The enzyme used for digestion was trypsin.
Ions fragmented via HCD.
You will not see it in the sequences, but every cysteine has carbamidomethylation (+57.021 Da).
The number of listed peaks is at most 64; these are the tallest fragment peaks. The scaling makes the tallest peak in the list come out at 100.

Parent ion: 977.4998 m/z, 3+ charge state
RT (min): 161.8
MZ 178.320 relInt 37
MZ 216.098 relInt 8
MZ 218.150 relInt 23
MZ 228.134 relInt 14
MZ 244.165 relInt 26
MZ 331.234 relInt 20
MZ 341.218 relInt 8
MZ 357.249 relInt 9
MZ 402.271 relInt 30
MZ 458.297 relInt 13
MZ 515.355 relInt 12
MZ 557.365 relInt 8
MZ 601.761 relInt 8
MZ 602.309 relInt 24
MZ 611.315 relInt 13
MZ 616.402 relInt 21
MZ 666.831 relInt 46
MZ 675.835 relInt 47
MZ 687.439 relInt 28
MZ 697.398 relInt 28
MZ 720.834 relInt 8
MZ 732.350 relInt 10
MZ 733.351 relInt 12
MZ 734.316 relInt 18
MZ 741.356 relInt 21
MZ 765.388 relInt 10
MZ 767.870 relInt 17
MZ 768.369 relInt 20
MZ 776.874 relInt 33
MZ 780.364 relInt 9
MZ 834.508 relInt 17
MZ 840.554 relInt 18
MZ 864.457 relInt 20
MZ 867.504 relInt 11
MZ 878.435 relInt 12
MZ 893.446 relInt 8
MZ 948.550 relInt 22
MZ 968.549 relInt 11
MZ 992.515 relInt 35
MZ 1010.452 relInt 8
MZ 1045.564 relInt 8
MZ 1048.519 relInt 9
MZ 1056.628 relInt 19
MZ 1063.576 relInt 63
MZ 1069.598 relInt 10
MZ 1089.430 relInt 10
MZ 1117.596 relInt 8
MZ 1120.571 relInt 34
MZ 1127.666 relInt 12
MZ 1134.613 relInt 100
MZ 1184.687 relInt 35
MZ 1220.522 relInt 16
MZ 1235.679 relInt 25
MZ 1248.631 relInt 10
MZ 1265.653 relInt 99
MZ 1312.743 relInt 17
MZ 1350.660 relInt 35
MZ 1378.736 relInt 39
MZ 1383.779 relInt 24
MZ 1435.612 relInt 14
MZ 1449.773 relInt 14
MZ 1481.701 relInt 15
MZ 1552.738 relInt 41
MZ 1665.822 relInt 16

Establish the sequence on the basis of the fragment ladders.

With m/z 977.4998 and charge 3+, the precursor has a neutral mass of 2929.478 Da.

For the y series, read from the C-terminus and start from water plus a proton (19.018):
y2 218.150: +199.132 = a gap that could be A + K
y3 331.234: +113.084 = L/I
y4 402.271: +71.037 = A
y5 515.355: +113.084 = L/I
y6 616.402: +101.047 = T
y7 687.439: +71.037 = A
y8 834.508: +147.069 = F
y9 948.550: +114.042 = N
y10 1063.576: +115.026 = D
y11 1134.613: +71.037 = A
y12 1265.653: +131.040 = M
y13 1378.736: +113.083 = L/I
y14 1449.773: +71.037 = A
Subtract the last y ion from the whole peptide (MH+): 1480.71 = an unassigned stretch

The b ions, taken from the N-terminus, build up from a proton (1.007):
b? 228.134: +227.127 = a gap that could be A + R, or L/I + N, or Q + V
b? 341.218: +113.084 = L/I
b? 765.388: +424.170 = an unassigned stretch
b? 864.457: +99.069 = V
b? 992.515: +128.058 = Q
b? 1120.571: +128.056 = Q
b? 1350.660: +230.089 = a gap that could be E + T, or M + V
b? 1481.701: +131.041 = M
b? 1552.738: +71.037 = A
b? 1665.822: +113.084 = L/I

What the steps support is [227.127]L[424.170]VQQ[230.089]MALMADNFATLAL[199.132]; they leave the rest open. Read L as L or I.

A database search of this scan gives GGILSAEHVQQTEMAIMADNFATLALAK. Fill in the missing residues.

227.127: GGI, 227.127 by calculation
424.170: SAEH, 424.171 by calculation
230.089: TE, 230.090 by calculation
199.132: AK, 199.132 by calculation
Total: 2929.468 Da calculated, 2929.478 Da from the precursor.

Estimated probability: 99%
What each peak is: y2 (218.150), y3 (331.234), y4 (402.271), y5 (515.355), y6 (616.402), y7 (687.439), y8 (834.508), y9 (948.550), y10 (1063.576), y11 (1134.613), y12 (1265.653), y13 (1378.736), y14 (1449.773), b3 (228.134), b4 (341.218), b8 (765.388), b9 (864.457), b10 (992.515), b11 (1120.571), b12^2 (611.315), b13 (1350.660), b13^2 (675.835), b14 (1481.701), b14^2 (741.356), b15 (1552.738), b15^2 (776.874), b16 (1665.822), y10-18 (1045.564), y11-17 (1117.596), y12-17 (1248.631), b12-18^2 (602.309), b13-18^2 (666.831), b14-18^2 (732.350), b15-18^2 (767.870), b15-18^2 M+1 (768.369)
Probably mixed in: FM[+15.9949]GPEGVGNDSISQIAQGASEGLLVTLPK (3+, m/z 977.83): y2 (244.165), y3 (357.249), y4 (458.297), y5 (557.365), b7 (734.316), y8 (840.554), y10 (1056.628), y11 (1127.666), y12 (1184.687), b12 (1220.522), y13 (1312.743), y14 (1383.779), b14 (1435.612)